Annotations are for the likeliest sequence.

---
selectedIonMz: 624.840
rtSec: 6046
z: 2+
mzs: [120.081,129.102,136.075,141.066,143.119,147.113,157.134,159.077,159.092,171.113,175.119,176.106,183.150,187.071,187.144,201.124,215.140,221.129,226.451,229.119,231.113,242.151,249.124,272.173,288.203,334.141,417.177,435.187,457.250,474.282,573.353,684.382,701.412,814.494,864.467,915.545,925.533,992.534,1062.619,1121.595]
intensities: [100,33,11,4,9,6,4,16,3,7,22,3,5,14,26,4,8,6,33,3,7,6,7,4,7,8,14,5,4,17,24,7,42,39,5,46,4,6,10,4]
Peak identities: 120.081 = F immonium, 159.077 = a2, 159.092 = W immonium, 175.119 = y1, 187.071 = b2, 187.144 = int TL-CO, 215.140 = int TL, 221.129 = int FT-CO, 231.113 = int FT-H2O, 242.151 = int LQ, 249.124 = int FT, 288.203 = y2, 334.141 = b3, 417.177 = b4-H2O, 435.187 = b4, 457.250 = y3-NH3, 474.282 = y3, 573.353 = y4, 684.382 = y5-NH3, 701.412 = y5, 814.494 = y6, 915.545 = y7, 1062.619 = y8
Best match: DAFTLQVWLR (prob. 99%)
Mods: none
Elemental formula: C59H89N15O15
Share of listed intensity explained: 75%
Bonds covered: 8 of 9
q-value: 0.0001
Source protein: Pappalysin-1 (PAPPA, Q13219)
Location: 117-126
Precursor neutral mass: 1247.665 Da
Residues whose order the peaks leave open: D1-A2

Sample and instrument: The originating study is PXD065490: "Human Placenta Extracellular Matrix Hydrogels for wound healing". Biological source: Homo sapiens. Protease for the digest: trypsin. The mass spectrometer used for acquisition was Orbitrap Exploris 480.